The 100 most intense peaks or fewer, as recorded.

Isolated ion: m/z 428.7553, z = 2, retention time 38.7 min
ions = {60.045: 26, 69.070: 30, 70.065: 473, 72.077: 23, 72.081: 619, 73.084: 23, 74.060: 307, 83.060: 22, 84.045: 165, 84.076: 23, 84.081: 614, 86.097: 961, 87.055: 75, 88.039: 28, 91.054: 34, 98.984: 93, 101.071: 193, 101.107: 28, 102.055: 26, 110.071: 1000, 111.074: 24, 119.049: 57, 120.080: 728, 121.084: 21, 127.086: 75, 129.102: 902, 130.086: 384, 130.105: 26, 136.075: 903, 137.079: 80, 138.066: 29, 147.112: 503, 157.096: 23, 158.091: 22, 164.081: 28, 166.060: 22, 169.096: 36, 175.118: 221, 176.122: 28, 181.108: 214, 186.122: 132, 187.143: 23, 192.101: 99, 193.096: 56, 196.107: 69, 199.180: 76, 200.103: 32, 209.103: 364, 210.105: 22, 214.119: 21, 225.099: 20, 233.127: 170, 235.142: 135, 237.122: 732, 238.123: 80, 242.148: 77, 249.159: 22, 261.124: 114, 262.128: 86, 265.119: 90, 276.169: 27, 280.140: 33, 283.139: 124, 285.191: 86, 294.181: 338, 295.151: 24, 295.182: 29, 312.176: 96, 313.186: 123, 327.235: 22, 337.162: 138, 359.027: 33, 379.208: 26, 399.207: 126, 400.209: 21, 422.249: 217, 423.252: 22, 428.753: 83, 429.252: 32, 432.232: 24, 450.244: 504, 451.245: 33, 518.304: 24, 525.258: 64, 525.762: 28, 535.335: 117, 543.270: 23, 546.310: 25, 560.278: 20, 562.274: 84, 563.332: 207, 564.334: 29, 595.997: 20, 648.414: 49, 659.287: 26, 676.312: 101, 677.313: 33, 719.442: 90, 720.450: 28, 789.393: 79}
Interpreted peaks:
H immonium 110.071
L/I immonium 86.097
y1-H2O 129.102
F immonium 120.080
K-NH3 immonium 84.081
b5 450.244
y1 147.112
y1-NH3 130.086
b2 209.103
y2 294.181
a5 422.249
a2 181.108
b6 563.332
b4 337.162
int. AAGL 313.186
a6 535.335
y7 719.442
precursor++ 428.753
int. AGL 242.148
y6 648.414
b3 280.140
b5 M+1 451.245
precursor++ M+1 429.252
int. AAG 200.103
y2 M+1 295.182
b6 M+1 564.334
K immonium 101.107
y7 M+1 720.450
y2-H2O 276.169
y1-H2O M+1 130.105
H immonium M+1 111.074
b5-H2O 432.232
a5 M+1 423.252
b2 M+1 210.105
F immonium M+1 121.084
Interpretation: HAAGLIFK
Assignment confidence: 99%
Elemental formula: C41H65N11O9 | Precursor error: -0.7 ppm | Residues whose order the peaks leave open: none

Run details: Organism(s): Mytilus edulis. The sample: material: digestive gland mitochondria; extract: phosphoprotein enrichment; treatment: normoxic control. The peptides result from digestion with trypsin. Source instrument: Q Exactive.